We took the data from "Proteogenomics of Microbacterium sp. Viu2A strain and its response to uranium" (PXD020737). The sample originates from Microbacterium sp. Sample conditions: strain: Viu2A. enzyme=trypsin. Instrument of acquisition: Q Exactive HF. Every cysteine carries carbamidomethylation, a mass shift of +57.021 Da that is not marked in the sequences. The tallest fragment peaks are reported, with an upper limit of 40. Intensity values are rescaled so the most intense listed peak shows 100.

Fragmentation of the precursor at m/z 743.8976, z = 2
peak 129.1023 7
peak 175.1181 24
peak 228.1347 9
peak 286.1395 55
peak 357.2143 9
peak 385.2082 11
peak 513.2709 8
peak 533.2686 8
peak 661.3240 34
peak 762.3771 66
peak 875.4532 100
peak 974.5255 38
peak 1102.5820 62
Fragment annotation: 175.1181 (y1); 228.1347 (internal-VQ); 286.1395 (b3); 357.2143 (a4); 385.2082 (b4); 513.2709 (b5); 533.2686 (y4); 661.3240 (y6); 762.3771 (y7); 875.4532 (y8); 974.5255 (y9); 1102.5820 (y10)
First choice: GDLVQVITGATQER 99%
Molecular formula: C62H107N19O23
Calculated mass: 1485.7787 Da
Precursor mass error: +1.3 ppm
Precursor neutral mass: 1485.781 Da
Stretches of unproven order: G1-L3, G9-A10, T11-E13